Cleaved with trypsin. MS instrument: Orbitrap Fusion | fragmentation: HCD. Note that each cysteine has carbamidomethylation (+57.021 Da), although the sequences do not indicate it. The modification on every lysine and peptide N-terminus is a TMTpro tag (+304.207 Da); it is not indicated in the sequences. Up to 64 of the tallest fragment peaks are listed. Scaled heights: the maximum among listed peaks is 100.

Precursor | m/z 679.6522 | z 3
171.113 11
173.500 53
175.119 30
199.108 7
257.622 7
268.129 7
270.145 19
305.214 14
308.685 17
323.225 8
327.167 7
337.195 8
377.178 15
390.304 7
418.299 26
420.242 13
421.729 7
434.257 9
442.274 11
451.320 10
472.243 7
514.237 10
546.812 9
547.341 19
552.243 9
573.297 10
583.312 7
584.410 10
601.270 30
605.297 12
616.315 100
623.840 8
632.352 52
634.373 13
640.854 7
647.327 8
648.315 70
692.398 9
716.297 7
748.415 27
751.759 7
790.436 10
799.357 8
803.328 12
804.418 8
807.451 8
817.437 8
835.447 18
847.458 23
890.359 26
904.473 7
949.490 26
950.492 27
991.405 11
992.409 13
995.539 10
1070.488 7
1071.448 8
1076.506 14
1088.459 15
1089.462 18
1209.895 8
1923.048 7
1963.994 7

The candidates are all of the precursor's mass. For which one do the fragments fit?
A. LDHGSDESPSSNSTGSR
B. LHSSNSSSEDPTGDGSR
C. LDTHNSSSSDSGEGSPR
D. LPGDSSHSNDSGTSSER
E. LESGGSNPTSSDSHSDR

E = LESGGSNPTSSDSHSDR. Matched b and y ions by option: 2 for A, 2 for B, 3 for C, 2 for D and 16 for E.

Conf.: 99%
Peak assignments:
- y1, 175.119
- y5, 601.270
- b5, 748.415
- b7 iso1, 950.492
- y8, 890.359
- b1, 418.299
- b7, 949.490
- b2, 547.341
- y10 iso1, 1089.462
- b6, 835.447
- y3, 377.178
- y10, 1088.459
- cleaved tag, 305.214
- b3, 634.373
- y9 iso1, 992.409
- y7, 803.328
- y9, 991.405
- y4, 514.237
- b6-H2O, 817.437
- a6, 807.451
- y6, 716.297
- a1, 390.304
- y4 2+, 257.622